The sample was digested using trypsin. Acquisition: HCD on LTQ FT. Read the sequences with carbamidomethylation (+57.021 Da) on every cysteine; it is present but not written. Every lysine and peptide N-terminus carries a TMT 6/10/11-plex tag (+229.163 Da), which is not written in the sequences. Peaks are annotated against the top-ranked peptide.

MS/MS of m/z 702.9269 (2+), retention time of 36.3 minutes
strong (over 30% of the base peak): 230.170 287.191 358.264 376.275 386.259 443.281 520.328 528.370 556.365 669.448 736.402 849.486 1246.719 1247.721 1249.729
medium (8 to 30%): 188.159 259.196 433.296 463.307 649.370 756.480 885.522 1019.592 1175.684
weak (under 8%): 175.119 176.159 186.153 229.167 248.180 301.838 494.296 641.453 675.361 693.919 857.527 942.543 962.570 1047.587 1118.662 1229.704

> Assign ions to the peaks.
- whole tag, 230.17
- a_1+, 259.20
- b_1+, 287.19
- a_2+, 358.26
- y_1+, 376.28
- b_2+, 386.26
- b_3+, 443.28
- y_2+, 463.31
- y_3+, 520.33
- a_4+, 528.37
- b_4+, 556.37
- a_5+, 641.45
- y_4+, 649.37
- b_5+, 669.45
- prec-H2O++, 693.92
- y_5+, 736.40
- b_6+, 756.48
- y_6+, 849.49
- a_7+, 857.53
- b_7+, 885.52
- b_8+, 942.54
- y_7+, 962.57
- y_8+, 1019.59
- y_9+, 1118.66

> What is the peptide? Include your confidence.
GVGIISEGSK
Confidence: 99%
Other candidates: none

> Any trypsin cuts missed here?
No missed sites.